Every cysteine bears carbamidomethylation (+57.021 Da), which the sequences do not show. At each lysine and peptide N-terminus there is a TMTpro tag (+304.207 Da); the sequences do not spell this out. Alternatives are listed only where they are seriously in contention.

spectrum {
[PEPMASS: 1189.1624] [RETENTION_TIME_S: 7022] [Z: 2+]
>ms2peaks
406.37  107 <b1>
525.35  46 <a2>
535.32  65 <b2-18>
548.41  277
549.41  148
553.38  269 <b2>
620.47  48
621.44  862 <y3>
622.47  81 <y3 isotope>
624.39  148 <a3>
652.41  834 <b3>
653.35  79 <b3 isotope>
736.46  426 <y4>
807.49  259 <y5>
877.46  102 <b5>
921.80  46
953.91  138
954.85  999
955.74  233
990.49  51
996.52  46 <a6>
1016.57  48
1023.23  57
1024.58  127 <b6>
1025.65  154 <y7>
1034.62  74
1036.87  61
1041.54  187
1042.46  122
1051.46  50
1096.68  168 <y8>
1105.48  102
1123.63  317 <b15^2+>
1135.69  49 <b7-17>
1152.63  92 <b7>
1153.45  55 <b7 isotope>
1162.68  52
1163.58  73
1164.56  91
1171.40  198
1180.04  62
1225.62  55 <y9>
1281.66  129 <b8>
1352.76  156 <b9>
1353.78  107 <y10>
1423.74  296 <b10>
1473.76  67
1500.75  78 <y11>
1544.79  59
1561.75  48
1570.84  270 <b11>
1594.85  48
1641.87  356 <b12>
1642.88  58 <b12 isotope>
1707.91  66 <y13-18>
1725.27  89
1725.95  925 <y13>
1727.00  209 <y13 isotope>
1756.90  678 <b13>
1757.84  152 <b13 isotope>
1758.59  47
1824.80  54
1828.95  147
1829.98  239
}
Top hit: TFVPQFQEAAFAN(+0.98)GKL (prob. 99%)
Formula: C99[13C]14H171N21[15N]4O30
Calculated mass: 2376.2975 Da
Explained intensity: 67%
Protein: BRISC and BRCA1-A complex member 2 (Babam2, Q6P7Q1)
Position in protein: 368-383
Measured neutral mass: 2376.310 Da
Residues the ladder does not order: P4-Q5, G14-K15

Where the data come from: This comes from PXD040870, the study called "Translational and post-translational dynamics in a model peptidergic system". The biological source of the sample is Rattus norvegicus. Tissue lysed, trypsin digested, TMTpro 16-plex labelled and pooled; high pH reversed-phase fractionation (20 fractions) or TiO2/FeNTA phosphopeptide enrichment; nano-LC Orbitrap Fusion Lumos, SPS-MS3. Sample details: strain: Sprague Dawley; material: supraoptic nucleus (neuronal cell bodies); group: treatments mixed within TMT plex: control and 48 h water deprivation; fraction: 13. Enzyme used for proteolysis: trypsin. The instrument was Orbitrap Fusion Lumos, and the fragmentation method was CID. Fragment masses are of low resolution, good to about 0.5 m/z.